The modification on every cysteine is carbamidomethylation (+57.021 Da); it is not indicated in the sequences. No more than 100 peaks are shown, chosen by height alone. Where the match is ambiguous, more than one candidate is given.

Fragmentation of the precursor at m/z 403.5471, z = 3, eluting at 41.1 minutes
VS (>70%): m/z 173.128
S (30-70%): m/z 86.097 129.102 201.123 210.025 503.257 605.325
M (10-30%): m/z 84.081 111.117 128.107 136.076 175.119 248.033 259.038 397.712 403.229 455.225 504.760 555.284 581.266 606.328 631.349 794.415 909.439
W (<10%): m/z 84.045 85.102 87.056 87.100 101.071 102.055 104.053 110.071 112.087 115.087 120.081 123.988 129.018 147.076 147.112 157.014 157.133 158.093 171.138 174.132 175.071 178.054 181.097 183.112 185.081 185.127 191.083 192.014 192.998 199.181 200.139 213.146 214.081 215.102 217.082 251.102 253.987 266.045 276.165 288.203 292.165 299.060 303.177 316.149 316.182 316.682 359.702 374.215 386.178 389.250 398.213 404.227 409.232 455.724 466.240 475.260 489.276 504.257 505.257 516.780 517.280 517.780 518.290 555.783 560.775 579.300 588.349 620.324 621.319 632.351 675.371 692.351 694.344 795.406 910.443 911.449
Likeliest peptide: VTVDYKEAQR
ID confidence: very high
Other contenders: none
Mods: none
Molecular formula: C52H85N15O18
Error: -0.2 ppm
Intensity explained: 43%
Cleavages seen: 9 of 9
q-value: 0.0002
Precursor neutral mass: 1207.619 Da
Peaks accounted for:
175.12 y1+
303.18 y2+
374.22 y3+
503.26 y4+
631.35 y5+
316.18 y5++
794.42 y6+
397.71 y6++
909.44 y7+
455.23 y7++
504.76 y8++
555.28 y9++
201.12 b2+
158.09 y1-NH3+
183.11 b2-H2O+
173.13 a2+
316.15 internal-TVD
84.05 imm. E-H2O
84.08 imm. K-NH3
101.07 imm. Q
102.06 imm. E
112.09 imm. R-NH3
136.08 imm. Y
174.13 a2+ isotope
316.68 y5++ isotope
398.21 y6++ isotope
455.72 y7++ isotope
504.26 y4+ isotope
505.26 y8++ isotope
555.78 y9++ isotope
632.35 y5+ isotope
910.44 y7+ isotope
911.45 y7+ 2nd isotope

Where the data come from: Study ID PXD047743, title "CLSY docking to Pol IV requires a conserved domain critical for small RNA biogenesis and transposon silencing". The sample originates from Arabidopsis thaliana. Flower tissue immunoprecipitation, methanol/ammonium acetate precipitation, reduction, alkylation, trypsin digestion; Easy-nanoLC-1000 coupled to Q-Exactive Plus, data-dependent acquisition, 160 min gradient. Recorded for this sample: material: flowers, immunoprecipitated. Digestion: trypsin.